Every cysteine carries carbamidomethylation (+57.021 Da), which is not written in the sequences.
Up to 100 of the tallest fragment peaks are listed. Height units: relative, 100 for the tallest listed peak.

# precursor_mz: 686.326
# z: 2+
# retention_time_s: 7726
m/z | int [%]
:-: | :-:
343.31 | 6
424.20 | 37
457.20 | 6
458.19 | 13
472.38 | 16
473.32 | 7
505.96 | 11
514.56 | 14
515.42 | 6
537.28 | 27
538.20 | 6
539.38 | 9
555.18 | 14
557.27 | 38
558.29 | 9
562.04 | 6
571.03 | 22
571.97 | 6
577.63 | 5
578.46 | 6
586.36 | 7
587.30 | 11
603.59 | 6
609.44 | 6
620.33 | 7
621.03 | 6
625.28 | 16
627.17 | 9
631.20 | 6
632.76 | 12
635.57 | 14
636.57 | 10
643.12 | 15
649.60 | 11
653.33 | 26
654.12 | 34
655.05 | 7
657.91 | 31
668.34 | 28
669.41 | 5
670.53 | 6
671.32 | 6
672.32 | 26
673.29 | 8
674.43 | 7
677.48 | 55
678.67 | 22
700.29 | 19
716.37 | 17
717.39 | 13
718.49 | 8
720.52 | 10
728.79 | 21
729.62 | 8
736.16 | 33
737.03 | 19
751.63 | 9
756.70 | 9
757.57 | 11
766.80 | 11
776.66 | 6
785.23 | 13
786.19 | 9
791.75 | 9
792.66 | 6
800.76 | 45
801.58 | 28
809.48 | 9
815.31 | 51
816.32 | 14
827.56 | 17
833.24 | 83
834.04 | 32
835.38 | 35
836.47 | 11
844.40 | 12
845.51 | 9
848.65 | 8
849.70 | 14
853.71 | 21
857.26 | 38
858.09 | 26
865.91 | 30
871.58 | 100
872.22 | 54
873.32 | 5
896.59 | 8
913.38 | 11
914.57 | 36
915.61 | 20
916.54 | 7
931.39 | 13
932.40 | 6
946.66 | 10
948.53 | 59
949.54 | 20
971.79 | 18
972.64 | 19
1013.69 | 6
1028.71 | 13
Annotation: y5 424.20 | y6 +I 537.28 | y7 +Y 700.29 | y8 +D 815.31 | y9 +V 914.57 | b4 458.19 | b5 +V 557.27 | b6 +D 672.32 | b7 +Y 835.38 | b8 +I 948.53 | b5-18 539.38 | precursor-18^2+ 677.48 | y6 M+1 538.20 | b5 M+1 558.29 | b6 M+1 673.29 | y8 M+1 816.32 | b7 M+1 836.47 | y9 M+1 915.61 | b8 M+1 949.54
Top hit: TNEIVDYISGGGF
Assignment confidence: 90%
Modifications: none
Formula: C61H90N14O22
Calculated mass: 1370.6354 Da
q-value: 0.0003
From protein: Tripeptidyl-peptidase 1 (TPP1, O14773)
Observed mass: 1370.637 Da

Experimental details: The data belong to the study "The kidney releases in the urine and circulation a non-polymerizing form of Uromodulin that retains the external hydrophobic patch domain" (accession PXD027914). Source organism: Homo sapiens. Sample details: method: Orbitrap Fusion Lumos, chymotrypsin digest, CID. Digestion was done with chymotrypsin. These are CID spectra. Fragments were measured at unit resolution, so match them within 0.5 m/z.